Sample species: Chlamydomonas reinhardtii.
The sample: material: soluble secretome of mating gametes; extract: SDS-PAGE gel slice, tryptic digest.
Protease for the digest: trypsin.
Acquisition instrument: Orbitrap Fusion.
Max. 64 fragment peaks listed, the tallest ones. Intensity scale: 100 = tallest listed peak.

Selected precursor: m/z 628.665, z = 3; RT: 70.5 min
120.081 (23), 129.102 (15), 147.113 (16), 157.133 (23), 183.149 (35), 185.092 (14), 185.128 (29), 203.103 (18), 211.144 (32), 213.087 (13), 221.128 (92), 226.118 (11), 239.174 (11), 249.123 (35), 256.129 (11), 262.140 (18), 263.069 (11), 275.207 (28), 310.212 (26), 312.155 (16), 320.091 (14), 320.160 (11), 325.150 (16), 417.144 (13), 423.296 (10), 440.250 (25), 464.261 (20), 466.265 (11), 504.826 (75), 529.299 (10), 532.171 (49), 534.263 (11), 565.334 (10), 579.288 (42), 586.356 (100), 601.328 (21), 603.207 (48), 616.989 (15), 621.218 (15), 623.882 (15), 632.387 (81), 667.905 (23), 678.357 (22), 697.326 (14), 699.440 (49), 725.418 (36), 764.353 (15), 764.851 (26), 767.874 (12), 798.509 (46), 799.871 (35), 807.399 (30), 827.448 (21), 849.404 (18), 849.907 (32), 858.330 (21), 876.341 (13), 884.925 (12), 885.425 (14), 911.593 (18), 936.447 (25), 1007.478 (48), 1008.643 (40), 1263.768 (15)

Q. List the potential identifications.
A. ETGM(ox)DAPGTPLVLPVDKK
Match probability: 99%

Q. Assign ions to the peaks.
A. 147.113 = y1+; 275.207 = y2+; 586.356 = y5+; 699.440 = y6+; 798.509 = y7+; 911.593 = y8+; 1008.643 = y9+; 504.826 = y9++; 1263.768 = y12+; 632.387 = y12++; 667.905 = y13++; 725.418 = y14++; 827.448 = y16++; 621.218 = b6+; 876.341 = b9+; 129.102 = y1-H2O+; 213.087 = b2-H2O+; 417.144 = b4-H2O+; 532.171 = b5-H2O+; 603.207 = b6-H2O+; 858.330 = b9-H2O+; 203.103 = a2+; 183.149 = int(PL-CO); 211.144 = int(PL); 226.118 = int(APG); 256.129 = int(PGT); 263.069 = int(M(ox)D); 310.212 = int(PLV); 312.155 = int(PVD); 320.091 = int(GM(ox)D); 423.296 = int(PLVL); 440.250 = int(PVDK); 466.265 = int(PGTPL); 565.334 = int(PGTPLV)

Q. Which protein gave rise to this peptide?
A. Glucosamine/galactosamine-6-phosphate isomerase domain-containing protein (CHLRE_08g370650v5, A0A2K3DH97), residues 237 to 254.

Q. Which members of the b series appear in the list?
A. b6 and b9.

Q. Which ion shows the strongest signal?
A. That peak, m/z 586.356, is y5+: the last 5 residues (PVDKK), charge 1+.

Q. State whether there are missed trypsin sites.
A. 1; cleavage was missed after K17.